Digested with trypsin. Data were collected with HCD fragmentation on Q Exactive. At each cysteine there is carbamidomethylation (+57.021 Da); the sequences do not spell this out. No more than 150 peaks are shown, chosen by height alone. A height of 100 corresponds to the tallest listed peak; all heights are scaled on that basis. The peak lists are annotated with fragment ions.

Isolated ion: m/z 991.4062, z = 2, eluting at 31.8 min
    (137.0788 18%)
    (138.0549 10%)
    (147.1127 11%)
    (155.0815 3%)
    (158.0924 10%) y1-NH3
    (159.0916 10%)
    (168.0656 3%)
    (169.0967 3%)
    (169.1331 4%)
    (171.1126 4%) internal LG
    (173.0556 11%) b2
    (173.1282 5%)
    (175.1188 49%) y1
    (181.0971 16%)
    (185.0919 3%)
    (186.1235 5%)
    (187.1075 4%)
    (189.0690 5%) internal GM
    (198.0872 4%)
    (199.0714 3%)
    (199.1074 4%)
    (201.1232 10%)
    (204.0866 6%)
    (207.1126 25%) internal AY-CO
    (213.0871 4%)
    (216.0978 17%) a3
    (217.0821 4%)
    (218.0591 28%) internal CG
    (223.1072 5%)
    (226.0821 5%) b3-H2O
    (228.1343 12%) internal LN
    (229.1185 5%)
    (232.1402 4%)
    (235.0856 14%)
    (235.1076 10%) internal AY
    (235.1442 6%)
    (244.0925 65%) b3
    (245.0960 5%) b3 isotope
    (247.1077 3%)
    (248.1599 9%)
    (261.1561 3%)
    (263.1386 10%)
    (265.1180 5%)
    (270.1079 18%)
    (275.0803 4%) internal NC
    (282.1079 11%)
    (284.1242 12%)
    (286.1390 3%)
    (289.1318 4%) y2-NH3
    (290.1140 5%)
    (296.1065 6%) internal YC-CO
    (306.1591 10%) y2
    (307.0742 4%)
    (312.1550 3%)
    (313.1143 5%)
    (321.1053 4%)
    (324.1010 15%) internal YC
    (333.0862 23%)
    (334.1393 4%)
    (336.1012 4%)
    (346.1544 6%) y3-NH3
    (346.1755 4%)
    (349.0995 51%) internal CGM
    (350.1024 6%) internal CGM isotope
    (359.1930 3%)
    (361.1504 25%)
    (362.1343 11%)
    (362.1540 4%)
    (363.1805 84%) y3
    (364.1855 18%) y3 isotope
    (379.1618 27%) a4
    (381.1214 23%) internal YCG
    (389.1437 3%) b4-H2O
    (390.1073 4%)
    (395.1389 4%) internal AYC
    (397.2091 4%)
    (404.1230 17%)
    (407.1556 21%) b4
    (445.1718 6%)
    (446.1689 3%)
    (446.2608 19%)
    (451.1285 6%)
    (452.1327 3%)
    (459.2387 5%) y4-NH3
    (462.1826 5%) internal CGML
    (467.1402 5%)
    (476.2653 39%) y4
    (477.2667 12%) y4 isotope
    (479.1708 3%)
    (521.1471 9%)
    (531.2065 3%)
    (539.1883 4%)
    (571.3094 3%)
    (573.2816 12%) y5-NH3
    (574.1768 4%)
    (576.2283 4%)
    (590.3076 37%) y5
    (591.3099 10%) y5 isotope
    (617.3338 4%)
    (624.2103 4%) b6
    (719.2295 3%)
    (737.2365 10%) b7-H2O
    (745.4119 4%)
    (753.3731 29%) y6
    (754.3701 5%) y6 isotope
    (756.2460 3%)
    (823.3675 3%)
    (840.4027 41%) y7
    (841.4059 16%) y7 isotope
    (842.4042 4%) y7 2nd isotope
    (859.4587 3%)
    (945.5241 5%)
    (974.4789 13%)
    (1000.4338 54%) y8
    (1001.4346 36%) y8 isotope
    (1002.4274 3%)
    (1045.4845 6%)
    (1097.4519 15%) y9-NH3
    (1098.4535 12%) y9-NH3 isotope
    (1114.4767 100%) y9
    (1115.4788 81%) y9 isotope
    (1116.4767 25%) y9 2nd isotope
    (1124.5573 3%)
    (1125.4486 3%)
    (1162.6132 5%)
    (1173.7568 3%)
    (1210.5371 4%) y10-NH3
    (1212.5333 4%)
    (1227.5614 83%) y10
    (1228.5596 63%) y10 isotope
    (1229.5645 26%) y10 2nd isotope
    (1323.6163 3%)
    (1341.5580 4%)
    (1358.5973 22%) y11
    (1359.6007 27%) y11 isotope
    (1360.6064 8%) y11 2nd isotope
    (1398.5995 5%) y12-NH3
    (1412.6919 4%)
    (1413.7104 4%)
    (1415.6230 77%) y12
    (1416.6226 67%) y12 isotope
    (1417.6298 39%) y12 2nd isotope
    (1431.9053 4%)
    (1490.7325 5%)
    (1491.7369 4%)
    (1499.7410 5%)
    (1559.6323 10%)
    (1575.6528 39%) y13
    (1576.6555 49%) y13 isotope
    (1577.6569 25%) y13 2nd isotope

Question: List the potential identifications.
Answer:
* GDAYCGMLNCSYNLGMR | 0.99

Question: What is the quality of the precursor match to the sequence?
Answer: Against the calculated m/z of 991.4048, the error is +1.4 ppm.

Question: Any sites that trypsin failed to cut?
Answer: No missed sites.